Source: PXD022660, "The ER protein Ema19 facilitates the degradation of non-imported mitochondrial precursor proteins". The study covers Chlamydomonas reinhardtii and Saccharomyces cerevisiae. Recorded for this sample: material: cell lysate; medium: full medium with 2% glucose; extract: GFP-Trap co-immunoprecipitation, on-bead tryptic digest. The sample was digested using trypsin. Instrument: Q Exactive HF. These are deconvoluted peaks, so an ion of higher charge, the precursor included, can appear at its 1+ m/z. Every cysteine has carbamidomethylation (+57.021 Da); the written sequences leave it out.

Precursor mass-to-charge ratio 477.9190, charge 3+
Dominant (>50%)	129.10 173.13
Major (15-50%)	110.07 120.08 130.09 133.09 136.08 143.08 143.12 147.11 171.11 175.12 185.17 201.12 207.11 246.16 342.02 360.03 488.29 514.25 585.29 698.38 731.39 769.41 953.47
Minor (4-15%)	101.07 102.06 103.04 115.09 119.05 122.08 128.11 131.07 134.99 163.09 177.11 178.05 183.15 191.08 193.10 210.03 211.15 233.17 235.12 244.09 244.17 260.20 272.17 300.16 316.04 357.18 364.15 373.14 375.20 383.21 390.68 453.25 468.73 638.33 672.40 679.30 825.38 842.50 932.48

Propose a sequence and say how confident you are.
1) TVVAEYAIAMAHR [99%]

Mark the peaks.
{"175.12": "y1", "383.21": "y3", "514.25": "y4", "585.29": "y5", "698.38": "y6", "769.41": "y7", "932.48": "y8", "201.12": "b2", "173.13": "a2", "300.16": "int VAE", "364.15": "int AEY", "102.06": "E immonium", "110.07": "H immonium", "136.08": "Y immonium"}

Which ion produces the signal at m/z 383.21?
The m/z 383.21 peak is y3, meaning the last 3 residues (AHR), charge 1+.